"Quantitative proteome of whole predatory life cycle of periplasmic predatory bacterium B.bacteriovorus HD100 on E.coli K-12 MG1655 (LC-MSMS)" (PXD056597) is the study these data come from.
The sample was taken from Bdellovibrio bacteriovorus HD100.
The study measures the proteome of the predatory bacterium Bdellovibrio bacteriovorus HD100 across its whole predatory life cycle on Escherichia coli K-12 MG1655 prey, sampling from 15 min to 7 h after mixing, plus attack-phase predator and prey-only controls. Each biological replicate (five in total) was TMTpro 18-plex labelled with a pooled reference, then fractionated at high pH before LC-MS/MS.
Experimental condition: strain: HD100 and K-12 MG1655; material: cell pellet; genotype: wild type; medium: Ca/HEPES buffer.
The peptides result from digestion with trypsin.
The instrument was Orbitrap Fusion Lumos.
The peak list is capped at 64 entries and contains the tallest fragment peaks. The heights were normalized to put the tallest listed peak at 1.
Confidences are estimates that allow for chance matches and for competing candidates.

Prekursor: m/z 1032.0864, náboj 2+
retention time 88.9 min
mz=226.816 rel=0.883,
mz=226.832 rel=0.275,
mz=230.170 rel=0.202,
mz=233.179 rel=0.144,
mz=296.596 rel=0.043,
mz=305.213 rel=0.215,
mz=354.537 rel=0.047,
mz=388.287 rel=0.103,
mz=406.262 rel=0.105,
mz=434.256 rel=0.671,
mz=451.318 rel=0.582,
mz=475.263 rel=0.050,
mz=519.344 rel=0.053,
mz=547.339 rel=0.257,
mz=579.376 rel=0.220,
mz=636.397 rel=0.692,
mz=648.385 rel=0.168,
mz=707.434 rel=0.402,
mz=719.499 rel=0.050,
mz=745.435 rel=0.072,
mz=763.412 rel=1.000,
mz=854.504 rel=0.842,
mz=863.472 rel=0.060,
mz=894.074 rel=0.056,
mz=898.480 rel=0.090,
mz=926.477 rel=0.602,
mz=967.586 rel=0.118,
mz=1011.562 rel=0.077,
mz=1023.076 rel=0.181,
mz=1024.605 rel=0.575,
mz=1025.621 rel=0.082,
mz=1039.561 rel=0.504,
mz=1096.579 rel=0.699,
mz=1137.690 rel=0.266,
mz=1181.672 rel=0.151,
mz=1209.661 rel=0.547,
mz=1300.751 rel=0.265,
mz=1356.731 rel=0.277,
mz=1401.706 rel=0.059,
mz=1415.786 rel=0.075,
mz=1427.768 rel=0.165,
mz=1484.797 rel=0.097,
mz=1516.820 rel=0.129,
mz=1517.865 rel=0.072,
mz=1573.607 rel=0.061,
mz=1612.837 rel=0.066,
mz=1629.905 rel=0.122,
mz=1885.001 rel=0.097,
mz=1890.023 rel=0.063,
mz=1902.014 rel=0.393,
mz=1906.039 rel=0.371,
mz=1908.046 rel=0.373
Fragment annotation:
* 451.32 = y1 +K[+304.2071]
* 579.38 = y2 +Q
* 636.40 = y3 +G
* 707.43 = y4 +A
* 854.50 = y5 +F
* 967.59 = y6 +I
* 1024.61 = y7 +G
* 1137.69 = y8 +L
* 1300.75 = y9 +Y
* 1415.79 = y10 +D
* 1516.82 = y11 +T
* 1629.91 = y12 +L
* 434.26 = b1 +[+304.2071]-E
* 547.34 = b2 +L
* 648.39 = b3 +T
* 763.41 = b4 +D
* 926.48 = b5 +Y
* 1039.56 = b6 +L
* 1096.58 = b7 +G
* 1209.66 = b8 +I
* 1356.73 = b9 +F
* 1427.77 = b10 +A
* 1484.80 = b11 +G
* 1612.84 = b12 +Q
* 406.26 = a1
* 519.34 = a2
* 898.48 = a5
* 1011.56 = a6
* 1181.67 = a8
* 1023.08 = p-H2O^2+
* 305.21 = cleaved tag
Proposed peptide: [+304.2071]-ELTDYLGIFAGQK[+304.2071]
Reliability: 0.99
Competing matches: -
PTMs: a TMTpro tag on the N-terminus and a TMTpro tag on K13 | Chemical formula: C83[13C]14H153N17[15N]4O27 | Bond coverage: 12 of 12 | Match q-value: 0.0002 | From protein: YdiY protein (ydiY, Q6MRC5) | Order not fixed by the main ion series: none